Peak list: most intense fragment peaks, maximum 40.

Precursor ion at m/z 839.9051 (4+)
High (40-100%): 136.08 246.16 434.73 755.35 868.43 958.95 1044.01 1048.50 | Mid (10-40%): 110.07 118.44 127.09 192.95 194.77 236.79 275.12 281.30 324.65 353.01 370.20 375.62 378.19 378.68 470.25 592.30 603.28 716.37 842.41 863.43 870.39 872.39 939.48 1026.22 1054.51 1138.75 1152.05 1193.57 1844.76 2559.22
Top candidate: HHLGFYIANSEGLSSNC(+57.02)HGLLGQFLNQDAR as its M+1 isotope
Estimated probability: 60%
Alternatives: HHLGFYIAN(+0.98)SEGLSSNC(+57.02)HGLLGQFLNQDAR 30%
The extra dalton could be deamidation or an isotope peak.
Protein match: Inter-alpha-trypsin inhibitor heavy chain H5 (ITIH5, Q86UX2) | Protein's organism: Homo sapiens | Measured neutral mass: 3355.591 Da (M+1 peak)
Assigned peaks, assuming the first: y2 = 246.16, y5 = 603.28, y6 = 716.37, y7 = 863.43, y9 = 1048.50, y17^2+ = 958.95, y19^2+ = 1044.01, y21^2+ = 1152.05, b2 = 275.12, b5 = 592.30, b6 = 755.35, b6^2+ = 378.19, b7 = 868.43, b7^2+ = 434.73, b8 = 939.48, b8^2+ = 470.25, b3-18 = 370.20, immonium H = 110.07, immonium Y = 136.08

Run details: Source species: Homo sapiens. Sample details: material: cerebrospinal fluid; method: label-free nanoLC-MS/MS, Q Exactive DDA Top12. MS2 fragmentation method: HCD.